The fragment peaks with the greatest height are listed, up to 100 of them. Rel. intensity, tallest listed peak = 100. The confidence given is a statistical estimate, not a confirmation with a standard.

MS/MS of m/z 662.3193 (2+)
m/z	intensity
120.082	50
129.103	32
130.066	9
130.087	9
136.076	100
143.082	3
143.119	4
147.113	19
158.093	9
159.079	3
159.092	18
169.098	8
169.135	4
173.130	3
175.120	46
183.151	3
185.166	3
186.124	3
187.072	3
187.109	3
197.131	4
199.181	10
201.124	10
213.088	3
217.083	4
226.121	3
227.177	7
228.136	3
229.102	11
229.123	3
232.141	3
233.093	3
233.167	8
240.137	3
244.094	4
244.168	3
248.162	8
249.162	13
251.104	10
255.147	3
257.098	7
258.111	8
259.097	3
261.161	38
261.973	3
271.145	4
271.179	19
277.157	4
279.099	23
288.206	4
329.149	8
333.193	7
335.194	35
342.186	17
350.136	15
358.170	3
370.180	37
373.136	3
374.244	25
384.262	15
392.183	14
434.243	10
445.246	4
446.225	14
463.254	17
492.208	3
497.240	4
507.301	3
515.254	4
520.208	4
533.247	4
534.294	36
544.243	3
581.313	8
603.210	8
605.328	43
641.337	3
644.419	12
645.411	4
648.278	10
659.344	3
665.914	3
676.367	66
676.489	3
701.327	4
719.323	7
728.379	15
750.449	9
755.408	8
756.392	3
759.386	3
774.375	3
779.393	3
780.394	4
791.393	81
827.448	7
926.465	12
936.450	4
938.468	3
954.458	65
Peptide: C(pyrocam)LIYDAAAQSTK (prob. 75%)
Observed mass: 1322.624 Da
Matched peaks:
136.08	immonium Y
791.39	y8
676.37	y7
954.46	y9
605.33	y6
370.18	b3
534.29	y5
335.19	y3
129.10	y1-H2O
279.10	internal-YD
147.11	y1
342.19	a3
463.25	y4
350.14	internal-YDA
446.23	y4-NH3
392.18	internal-IYD
249.16	internal-IY-CO
229.10	a2
648.28	b5
251.10	internal-YD-CO
199.18	internal-LI-CO
130.09	y1-NH3
248.16	y2
258.11	internal-DAA
329.15	internal-DAAA
257.10	b2
227.18	internal-LI
533.25	b4
445.25	y4-H2O
277.16	internal-IY
936.45	y9-H2O
774.38	y8-NH3
159.08	internal-DA-CO
143.08	internal-AA
187.07	internal-DA
659.34	y7-NH3

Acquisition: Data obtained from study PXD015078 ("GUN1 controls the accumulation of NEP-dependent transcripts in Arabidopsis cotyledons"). Sampled organism(s): Arabidopsis thaliana. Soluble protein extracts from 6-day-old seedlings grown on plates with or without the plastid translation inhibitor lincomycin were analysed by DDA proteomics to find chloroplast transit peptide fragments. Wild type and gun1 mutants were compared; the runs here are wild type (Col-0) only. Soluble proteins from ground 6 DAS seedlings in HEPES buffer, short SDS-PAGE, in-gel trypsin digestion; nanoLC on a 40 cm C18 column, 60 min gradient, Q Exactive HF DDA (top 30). Sample details: strain: Col-0; genotype: wild type; material: seedlings (cotyledons); treatment: lincomycin; time: 6 days after sowing; extract: soluble protein fraction. Cleavage enzyme: trypsin.